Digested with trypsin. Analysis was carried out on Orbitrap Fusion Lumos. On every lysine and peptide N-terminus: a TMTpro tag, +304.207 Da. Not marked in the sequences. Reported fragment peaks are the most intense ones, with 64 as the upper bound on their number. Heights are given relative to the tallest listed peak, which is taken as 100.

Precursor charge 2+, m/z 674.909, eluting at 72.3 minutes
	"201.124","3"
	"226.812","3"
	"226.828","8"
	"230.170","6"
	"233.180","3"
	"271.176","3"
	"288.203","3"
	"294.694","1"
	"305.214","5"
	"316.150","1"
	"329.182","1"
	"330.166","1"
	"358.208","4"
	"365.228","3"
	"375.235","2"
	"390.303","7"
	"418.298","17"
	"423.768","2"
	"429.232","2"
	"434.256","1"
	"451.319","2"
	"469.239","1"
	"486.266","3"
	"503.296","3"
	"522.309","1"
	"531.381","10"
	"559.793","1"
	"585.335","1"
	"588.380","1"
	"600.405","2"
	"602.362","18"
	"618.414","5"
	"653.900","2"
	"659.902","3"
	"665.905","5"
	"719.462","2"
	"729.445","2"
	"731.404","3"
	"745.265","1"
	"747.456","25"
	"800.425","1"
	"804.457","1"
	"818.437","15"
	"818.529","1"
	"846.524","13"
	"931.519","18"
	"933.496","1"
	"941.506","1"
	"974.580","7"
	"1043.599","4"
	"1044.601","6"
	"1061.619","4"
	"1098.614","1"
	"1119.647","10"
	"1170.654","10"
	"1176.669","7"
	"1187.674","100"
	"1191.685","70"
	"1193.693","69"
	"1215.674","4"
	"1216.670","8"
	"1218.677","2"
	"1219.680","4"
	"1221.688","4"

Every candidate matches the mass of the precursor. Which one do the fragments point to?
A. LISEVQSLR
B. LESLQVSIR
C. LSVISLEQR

A

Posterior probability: 99%
Interpreted peaks:
271.176  y_2-NH3
288.203  y_2
305.214  whole tag
316.150  internal-SEV
329.182  internal-QSL
330.166  internal-ISE
358.208  y_3-NH3
375.235  y_3
390.303  a_1
418.298  b_1
429.232  internal-ISEV
486.266  y_4-NH3
503.296  y_4
531.381  b_2
585.335  y_5-NH3
600.405  b_3-H2O
602.362  y_5
618.414  b_3
665.905  precursor-H2O++
719.462  a_4
729.445  b_4-H2O
731.404  y_6
747.456  b_4
800.425  y_7-H2O
818.437  y_7
818.529  a_5
846.524  b_5
931.519  y_8
974.580  b_6
1043.599  b_7-H2O
1061.619  b_7